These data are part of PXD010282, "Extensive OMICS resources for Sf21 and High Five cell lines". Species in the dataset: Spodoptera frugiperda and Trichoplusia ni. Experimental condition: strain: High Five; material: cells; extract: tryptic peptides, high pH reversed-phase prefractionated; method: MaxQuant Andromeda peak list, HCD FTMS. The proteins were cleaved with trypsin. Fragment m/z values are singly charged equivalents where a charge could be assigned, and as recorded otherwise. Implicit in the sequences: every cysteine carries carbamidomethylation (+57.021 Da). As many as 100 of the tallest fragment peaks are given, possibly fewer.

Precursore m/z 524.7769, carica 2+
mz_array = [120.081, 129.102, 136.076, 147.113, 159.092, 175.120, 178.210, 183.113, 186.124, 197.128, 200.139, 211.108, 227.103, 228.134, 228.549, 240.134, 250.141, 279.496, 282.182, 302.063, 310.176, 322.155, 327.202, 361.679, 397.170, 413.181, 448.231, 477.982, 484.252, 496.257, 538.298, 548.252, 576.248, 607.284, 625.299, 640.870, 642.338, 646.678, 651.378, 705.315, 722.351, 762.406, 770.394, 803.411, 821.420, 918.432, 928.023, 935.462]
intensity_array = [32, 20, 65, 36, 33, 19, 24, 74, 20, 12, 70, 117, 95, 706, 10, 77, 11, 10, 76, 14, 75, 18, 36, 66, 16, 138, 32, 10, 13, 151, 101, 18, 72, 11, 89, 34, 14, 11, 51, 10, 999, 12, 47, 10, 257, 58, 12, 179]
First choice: LNVPEWYK
Confidence: 0.99
Calculated monoisotopic mass: 1047.5389 Da
Error: +0.3 ppm
Intensity explained: 81%
Backbone bonds with an ion: 7 of 7
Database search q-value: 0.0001
Observed mass: 1047.539 Da
Order taken from the database: none
Identified fragments: 722.351 [y5+], 228.134 [b2+], 821.420 [y6+], 935.462 [y7+], 496.257 [y3+], 413.181 [internal PEW], 211.108 [b2-NH3+], 227.103 [internal PE], 625.299 [y4+], 310.176 [y2+], 576.248 [internal PEWY], 200.139 [a2+], 361.679 [y5++], 136.076 [imm. Y], 918.432 [y7-NH3+], 147.113 [y1+], 327.202 [b3+], 159.092 [imm. W], 129.102 [y1-H2O+], 197.128 [internal VP], 607.284 [y4-H2O+], 803.411 [y6-H2O+]